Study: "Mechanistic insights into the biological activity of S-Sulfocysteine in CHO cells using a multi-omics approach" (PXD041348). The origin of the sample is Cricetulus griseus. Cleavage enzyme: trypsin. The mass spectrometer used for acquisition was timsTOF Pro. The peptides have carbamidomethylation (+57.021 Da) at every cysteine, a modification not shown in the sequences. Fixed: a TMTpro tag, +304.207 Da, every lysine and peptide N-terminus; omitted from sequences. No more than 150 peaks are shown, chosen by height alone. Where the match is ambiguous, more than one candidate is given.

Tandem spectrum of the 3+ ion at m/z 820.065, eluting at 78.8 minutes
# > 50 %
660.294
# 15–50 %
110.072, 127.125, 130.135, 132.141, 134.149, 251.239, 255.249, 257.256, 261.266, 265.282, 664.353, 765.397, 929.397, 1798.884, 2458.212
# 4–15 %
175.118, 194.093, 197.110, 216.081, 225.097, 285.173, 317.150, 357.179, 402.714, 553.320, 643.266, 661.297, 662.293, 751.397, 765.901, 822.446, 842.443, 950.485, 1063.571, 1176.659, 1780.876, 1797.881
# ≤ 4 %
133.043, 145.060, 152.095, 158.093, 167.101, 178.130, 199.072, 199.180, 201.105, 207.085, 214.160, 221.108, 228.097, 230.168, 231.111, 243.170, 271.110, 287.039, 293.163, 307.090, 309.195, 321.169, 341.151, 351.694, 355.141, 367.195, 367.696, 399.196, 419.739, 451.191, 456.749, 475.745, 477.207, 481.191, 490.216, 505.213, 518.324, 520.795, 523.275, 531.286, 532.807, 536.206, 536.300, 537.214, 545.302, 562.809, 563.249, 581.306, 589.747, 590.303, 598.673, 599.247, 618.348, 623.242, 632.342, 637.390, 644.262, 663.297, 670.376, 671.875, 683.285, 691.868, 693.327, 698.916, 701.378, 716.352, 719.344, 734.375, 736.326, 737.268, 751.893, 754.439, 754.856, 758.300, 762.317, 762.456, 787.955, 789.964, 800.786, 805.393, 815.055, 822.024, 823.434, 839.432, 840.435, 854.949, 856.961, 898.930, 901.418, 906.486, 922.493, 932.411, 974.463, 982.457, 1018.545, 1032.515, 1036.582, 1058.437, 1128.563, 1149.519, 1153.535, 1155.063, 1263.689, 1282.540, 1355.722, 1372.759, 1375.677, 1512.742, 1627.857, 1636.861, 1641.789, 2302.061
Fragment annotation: y1 +R at 175.12, y4 +PCM at 563.25, y5 +P at 660.29, y8 +PGD at 929.40, y9 +E at 1058.44, y11 +SH at 1282.54, y13++ +LL at 754.86, b3 +SSG at 536.30, b4 +Q at 664.35, b5 +S at 751.40, b7 +AQ at 950.49, b8 +L at 1063.57, b9 +L at 1176.66, b10 +S at 1263.69, b12++ +HE at 765.40, b14++ +PG at 842.44, b15 +D at 1798.88, y1-NH3 at 158.09, y5-NH3 at 643.27, y6-NH3 at 758.30, y10-NH3++ at 589.75, b5-NH3 at 734.38, b6-NH3 at 805.39, b11-H2O++ at 691.87, b12-NH3 at 1512.74, b15-H2O at 1780.88, a7 at 922.49, internal SG at 145.06, internal SH at 225.10, internal PPC at 355.14, internal SHEP at 451.19, immonium H at 110.07, immonium C(cam) at 133.04, reporter at 127.13, reporter at 130.14, reporter at 132.14, reporter at 134.15, y5 13C at 661.30, b12++ 13C at 765.90
Possible sequences: {"SSGQSAQLLSHEPGDPPCMR": "very strong"}
Monoisotopic mass: 2457.1701 Da; Share of listed intensity explained: 48%; Bond coverage: 13 of 19; Observed mass: 2457.173 Da; Stretches of unproven order: S1-G3, A6-Q7, P13-G14, P17-M19